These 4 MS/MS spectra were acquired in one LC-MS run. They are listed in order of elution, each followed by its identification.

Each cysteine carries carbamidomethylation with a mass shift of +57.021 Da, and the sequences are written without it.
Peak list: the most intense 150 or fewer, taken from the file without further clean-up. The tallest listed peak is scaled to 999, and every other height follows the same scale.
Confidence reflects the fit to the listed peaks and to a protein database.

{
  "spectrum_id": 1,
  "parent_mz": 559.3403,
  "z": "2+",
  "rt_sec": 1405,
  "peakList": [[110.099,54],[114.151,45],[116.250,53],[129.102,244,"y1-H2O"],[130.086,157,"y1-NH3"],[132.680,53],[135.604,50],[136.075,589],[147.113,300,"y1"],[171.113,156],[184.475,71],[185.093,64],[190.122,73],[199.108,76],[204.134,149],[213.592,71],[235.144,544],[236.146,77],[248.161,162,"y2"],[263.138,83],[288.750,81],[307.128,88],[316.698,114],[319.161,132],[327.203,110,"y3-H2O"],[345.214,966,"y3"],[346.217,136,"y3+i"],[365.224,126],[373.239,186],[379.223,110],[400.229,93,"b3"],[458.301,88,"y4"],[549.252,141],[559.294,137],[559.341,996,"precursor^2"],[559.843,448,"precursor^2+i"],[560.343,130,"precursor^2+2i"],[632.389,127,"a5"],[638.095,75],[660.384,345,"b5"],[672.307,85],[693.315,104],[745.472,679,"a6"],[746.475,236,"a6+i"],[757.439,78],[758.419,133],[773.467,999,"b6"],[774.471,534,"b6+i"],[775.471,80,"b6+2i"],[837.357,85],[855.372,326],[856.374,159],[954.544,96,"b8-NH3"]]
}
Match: RKDFIIPTK
Conf.: confident, 99%
Monoisotopic mass: 1116.6655 Da
Error: +0.5 ppm
Share of listed intensity explained: 61%
Cleavages seen: 5 of 8
Organism: Flavobacterium johnsoniae

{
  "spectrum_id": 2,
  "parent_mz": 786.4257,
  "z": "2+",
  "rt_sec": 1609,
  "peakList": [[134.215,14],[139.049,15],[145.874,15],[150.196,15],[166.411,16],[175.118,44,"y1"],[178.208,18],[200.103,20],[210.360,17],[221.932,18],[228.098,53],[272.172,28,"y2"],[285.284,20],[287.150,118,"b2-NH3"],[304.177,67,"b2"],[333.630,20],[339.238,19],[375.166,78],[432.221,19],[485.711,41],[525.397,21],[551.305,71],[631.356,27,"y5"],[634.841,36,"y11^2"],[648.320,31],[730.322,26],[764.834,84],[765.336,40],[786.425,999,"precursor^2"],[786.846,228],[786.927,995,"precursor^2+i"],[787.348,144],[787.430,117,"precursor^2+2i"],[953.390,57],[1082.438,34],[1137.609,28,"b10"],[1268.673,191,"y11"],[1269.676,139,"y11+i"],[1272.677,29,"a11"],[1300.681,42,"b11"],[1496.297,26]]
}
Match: FRPALNNQPVYPR
Conf.: probable, 90%
Monoisotopic mass: 1570.8368 Da
Error: +0.0 ppm
Share of listed intensity explained: 71%
Cleavages seen: 5 of 12
Organism: Flavobacterium johnsoniae

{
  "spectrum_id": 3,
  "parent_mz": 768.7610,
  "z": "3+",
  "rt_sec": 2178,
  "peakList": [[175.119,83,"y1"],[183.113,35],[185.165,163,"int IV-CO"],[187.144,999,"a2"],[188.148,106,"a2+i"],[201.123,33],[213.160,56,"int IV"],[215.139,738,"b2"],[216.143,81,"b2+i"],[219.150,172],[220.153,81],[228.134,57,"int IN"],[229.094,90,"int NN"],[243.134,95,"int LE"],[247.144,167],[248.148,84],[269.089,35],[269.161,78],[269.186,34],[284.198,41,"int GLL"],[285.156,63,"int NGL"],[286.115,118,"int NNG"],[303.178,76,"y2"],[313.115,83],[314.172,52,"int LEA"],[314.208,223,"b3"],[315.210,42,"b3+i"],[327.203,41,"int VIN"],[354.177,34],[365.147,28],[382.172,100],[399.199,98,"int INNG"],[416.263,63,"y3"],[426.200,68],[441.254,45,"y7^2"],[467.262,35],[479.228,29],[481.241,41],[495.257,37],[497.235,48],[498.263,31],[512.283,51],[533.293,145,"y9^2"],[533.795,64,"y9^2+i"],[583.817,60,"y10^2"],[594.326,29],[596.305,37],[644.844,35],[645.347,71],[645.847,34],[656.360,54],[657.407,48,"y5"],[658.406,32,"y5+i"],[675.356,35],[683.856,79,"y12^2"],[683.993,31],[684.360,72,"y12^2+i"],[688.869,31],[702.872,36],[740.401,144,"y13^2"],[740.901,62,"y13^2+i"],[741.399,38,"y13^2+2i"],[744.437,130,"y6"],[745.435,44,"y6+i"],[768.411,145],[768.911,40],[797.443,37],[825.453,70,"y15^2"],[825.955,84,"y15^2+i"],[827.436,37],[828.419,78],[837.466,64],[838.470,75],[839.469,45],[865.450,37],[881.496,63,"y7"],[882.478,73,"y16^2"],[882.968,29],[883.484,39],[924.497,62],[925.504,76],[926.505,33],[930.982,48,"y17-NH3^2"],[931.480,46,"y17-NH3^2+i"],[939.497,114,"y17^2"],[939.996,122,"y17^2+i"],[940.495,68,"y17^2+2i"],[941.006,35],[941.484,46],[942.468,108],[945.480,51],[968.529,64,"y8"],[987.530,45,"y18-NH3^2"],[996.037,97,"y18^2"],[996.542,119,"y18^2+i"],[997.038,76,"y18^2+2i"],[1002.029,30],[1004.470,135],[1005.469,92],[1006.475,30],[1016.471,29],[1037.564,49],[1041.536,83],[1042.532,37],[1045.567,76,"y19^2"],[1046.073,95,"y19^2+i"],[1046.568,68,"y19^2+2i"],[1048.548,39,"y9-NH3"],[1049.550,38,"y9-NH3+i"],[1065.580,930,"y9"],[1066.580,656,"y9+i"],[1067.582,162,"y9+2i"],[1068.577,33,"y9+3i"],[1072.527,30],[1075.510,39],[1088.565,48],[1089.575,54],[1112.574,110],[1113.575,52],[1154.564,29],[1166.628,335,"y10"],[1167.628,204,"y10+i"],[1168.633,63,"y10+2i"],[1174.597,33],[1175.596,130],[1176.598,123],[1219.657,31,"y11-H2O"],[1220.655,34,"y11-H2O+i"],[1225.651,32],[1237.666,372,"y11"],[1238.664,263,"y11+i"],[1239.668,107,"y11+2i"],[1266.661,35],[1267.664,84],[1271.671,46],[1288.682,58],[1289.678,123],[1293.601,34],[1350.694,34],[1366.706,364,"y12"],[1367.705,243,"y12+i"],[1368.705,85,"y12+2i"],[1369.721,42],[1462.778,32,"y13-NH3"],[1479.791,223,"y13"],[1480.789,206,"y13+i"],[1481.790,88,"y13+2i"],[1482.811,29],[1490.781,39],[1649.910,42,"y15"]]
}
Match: TIVINNGLLEATPSHSQLIQR
Conf.: confident, 99%
Monoisotopic mass: 2303.2597 Da
Error: +0.6 ppm
Share of listed intensity explained: 70%
Cleavages seen: 17 of 20
Organism: Flavobacterium johnsoniae

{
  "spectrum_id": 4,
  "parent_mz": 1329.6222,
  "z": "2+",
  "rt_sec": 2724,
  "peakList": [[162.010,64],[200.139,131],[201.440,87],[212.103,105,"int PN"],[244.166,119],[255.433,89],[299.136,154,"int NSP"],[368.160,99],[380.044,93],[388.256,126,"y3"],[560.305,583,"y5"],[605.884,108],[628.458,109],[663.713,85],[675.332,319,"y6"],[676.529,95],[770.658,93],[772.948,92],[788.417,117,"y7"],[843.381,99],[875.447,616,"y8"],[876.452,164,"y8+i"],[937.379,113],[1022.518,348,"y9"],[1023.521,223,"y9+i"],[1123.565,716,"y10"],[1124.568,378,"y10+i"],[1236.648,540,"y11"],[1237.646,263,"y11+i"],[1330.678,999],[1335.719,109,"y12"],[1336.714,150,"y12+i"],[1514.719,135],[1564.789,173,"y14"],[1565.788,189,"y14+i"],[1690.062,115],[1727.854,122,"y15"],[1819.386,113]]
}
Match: ANSPNSSCLYDNVLTFSLDGDQLK
Conf.: probable, 90%
Monoisotopic mass: 2657.2279 Da
Error: +0.7 ppm
Share of listed intensity explained: 66%
Cleavages seen: 11 of 23
Organism: Flavobacterium johnsoniae

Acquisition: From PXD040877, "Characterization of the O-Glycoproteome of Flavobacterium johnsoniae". The sample was obtained from Flavobacterium johnsoniae UW101. Conditions of this sample: strain: UW101; extract: SDS-PAGE gel bands, trypsin digest. Protease used: trypsin. The measurements were made on Orbitrap Fusion Lumos.